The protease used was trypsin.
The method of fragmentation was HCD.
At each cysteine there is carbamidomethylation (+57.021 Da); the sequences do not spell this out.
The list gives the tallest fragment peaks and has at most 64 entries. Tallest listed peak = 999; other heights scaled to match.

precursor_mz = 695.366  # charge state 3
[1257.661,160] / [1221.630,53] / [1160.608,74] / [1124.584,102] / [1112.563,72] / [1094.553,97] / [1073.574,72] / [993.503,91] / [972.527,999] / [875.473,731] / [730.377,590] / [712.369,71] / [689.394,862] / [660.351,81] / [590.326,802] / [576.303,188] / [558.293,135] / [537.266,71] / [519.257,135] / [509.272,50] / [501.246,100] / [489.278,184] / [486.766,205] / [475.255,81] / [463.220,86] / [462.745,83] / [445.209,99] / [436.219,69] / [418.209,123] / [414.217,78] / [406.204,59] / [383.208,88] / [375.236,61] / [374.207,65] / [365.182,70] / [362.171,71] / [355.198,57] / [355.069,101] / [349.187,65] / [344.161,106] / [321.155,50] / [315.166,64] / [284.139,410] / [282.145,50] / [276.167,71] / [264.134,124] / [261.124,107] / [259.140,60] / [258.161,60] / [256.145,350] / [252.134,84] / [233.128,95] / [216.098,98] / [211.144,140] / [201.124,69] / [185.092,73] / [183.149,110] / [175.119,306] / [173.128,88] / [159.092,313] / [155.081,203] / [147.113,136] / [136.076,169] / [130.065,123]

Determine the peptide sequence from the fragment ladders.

Since the precursor at m/z 695.366 has charge 3+, its neutral mass is 2083.076 Da.

y-ion series, C-terminus onward, starting at 19.018 (water plus a proton):
y1 175.119: +156.101 = R
y2 276.167: +101.048 = T
y3 375.236: +99.069 = V
y4 489.278: +114.042 = N
y5 590.326: +101.048 = T
y6 689.394: +99.068 = V
y7 875.473: +186.079 = W
y8 972.527: +97.054 = P
y9 1073.574: +101.047 = T
y10 1160.608: +87.034 = S
y11 1257.661: +97.053 = P
From the final y ion to the whole peptide (MH+): 826.42 = a gap that this step does not resolve

b ions, from the N-terminus, starting at a proton (1.007):
b2 211.144: +210.137 = a gap consistent with L/I + P
b3 374.207: +163.063 = Y
b4 475.255: +101.048 = T
b5 576.303: +101.048 = T
b7 730.377: +154.074 = a gap consistent with G + P
b? 1112.563: +382.186 = a gap that this step does not resolve

Given the precursor mass, the b ion at 730.377 and the y ion at 1257.661 break bonds that are 97.05 apart: P

That gives (210.137 Da)YTT(154.074 Da)PPSTPWVTNVTR; these steps do not settle the rest.

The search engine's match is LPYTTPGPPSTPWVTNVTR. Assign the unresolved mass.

The gap of 210.137 is LP, calculated 210.137.
The gap of 154.074 is PG, calculated 154.074.
Peptide mass: 2083.074 Da (calculated).

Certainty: 98%
Peak annotations: Y immonium (136.08), internal PG (155.08), W immonium (159.09), internal VT-CO (173.13), y1 (175.12), a2 (183.15), internal PS (185.09), internal VT (201.12), b2 (211.14), internal TN (216.10), internal PY-CO (233.13), internal PGP (252.13), internal PW-CO (256.15), y2-NH3 (259.14), internal PY (261.12), internal PPS-H2O (264.13), y2 (276.17), internal PPS (282.15), internal PW (284.14), internal VTN (315.17), internal PYT-H2O (344.16), internal PGPP (349.19), internal PYT (362.17), b3 (374.21), y3 (375.24), internal PWV (383.21), internal PGPPS (436.22), internal PYTT (463.22), b4 (475.26), y8(2+) (486.77), y4 (489.28), internal WVTN (501.25), internal PGPPST (537.27), b5-H2O (558.29), b5 (576.30), y5 (590.33), y6 (689.39), b7-H2O (712.37), b7 (730.38), y7 (875.47), y8 (972.53), b10-H2O (993.50), y9 (1073.57), b11-H2O (1094.55), b11 (1112.56), y10 (1160.61), y11 (1257.66)